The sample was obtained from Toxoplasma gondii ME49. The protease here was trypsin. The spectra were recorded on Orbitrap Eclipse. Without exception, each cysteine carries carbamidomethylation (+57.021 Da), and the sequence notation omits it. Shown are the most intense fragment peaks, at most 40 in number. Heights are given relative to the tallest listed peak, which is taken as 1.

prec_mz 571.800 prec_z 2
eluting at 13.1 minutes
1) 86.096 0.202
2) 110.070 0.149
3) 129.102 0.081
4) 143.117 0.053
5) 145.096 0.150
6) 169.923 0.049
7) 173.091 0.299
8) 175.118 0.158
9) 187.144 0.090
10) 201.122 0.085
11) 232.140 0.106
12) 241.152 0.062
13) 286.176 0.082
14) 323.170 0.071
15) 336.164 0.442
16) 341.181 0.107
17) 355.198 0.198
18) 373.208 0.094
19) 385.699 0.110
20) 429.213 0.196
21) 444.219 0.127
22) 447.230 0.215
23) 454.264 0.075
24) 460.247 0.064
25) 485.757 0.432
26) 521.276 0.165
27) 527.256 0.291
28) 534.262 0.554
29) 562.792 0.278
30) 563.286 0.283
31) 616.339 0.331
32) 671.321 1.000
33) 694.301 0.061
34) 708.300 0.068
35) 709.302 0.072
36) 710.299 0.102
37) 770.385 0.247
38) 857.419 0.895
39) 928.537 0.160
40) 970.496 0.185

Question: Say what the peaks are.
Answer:
m/z 86.10: immonium L/I
m/z 110.07: immonium H
m/z 145.10: a2
m/z 173.09: b2
m/z 175.12: y1
m/z 201.12: int IS
m/z 286.18: b3
m/z 336.16: y7^2
m/z 355.20: b4-H2O
m/z 373.21: b4
m/z 385.70: y8^2
m/z 429.21: y9^2
m/z 447.23: y5
m/z 454.26: b5-H2O
m/z 485.76: y10^2
m/z 521.28: y11^2
m/z 534.26: y6
m/z 562.79: prec-H2O^2
m/z 563.29: prec-NH3^2
m/z 671.32: y7
m/z 770.39: y8
m/z 857.42: y9
m/z 970.50: y10

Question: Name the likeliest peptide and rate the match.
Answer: TAISVHSGGSAR
Estimated confidence: very strong
Not ruled out: none

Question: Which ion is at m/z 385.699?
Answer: Peak at m/z 385.699, assigned y8^2: the last 8 residues (VHSGGSAR), charge 2+.

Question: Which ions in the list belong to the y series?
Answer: y1, y5, y6, y7, y8, y9, y10 and y11.

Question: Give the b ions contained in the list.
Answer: b2, b3 and b4.

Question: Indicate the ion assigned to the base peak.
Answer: Peak at m/z 671.321, assigned y7: the last 7 residues (HSGGSAR), charge 1+.